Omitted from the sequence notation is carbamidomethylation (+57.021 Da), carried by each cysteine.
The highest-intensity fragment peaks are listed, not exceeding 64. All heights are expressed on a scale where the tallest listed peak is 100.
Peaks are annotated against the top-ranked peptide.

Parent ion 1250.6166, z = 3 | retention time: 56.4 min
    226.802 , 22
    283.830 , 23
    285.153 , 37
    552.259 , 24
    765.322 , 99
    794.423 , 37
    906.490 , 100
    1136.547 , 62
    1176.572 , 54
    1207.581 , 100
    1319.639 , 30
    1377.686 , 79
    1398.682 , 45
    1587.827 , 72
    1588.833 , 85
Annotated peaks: y8 at 906.490; y10 at 1136.547; y11 at 1207.581; y13 at 1377.686; y15 at 1587.827; y15^2+ at 794.423; y22^2+ at 1176.572; b3 at 285.153; b14 at 1398.682; y15 13C at 1588.833
Proposed peptide: INGLPGVGEGNNLYPGGQYFDPLGLADDPTTFAELK (0.60); another sequence or form (0.40)
Observed mass: 3748.828 Da

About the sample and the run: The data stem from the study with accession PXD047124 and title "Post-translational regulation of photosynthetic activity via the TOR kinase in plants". Species sampled: Nicotiana benthamiana. Sample details: material: leaf; treatment: biotin labelling; extract: streptavidin enrichment of biotinylated proteins. Proteins were cut into peptides with trypsin. Recorded with HCD fragmentation (instrument: Q Exactive).